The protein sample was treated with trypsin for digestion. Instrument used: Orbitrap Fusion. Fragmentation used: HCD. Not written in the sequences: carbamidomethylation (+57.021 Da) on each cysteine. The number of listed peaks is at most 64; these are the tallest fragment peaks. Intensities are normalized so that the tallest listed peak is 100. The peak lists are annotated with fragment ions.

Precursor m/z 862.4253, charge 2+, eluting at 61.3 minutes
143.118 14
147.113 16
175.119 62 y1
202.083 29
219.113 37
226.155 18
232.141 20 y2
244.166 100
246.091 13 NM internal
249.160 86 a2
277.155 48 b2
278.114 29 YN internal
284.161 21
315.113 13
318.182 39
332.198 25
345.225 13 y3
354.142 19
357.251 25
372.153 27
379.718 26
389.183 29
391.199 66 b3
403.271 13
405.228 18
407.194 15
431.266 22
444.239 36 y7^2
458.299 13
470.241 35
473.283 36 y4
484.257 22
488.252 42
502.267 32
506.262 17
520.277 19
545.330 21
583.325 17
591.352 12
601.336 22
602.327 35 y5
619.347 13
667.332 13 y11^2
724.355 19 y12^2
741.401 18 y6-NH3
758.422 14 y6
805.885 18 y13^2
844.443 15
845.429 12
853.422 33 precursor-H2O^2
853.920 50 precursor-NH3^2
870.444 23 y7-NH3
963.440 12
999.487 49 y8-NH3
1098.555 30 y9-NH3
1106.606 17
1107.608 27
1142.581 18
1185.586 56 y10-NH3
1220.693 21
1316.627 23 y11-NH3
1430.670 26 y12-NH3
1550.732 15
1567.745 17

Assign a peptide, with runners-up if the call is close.
LYNMSVEEREQLGR
P(correct): 0.99

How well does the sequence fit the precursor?
The calculated m/z is 862.4252, so the error is +0.1 ppm.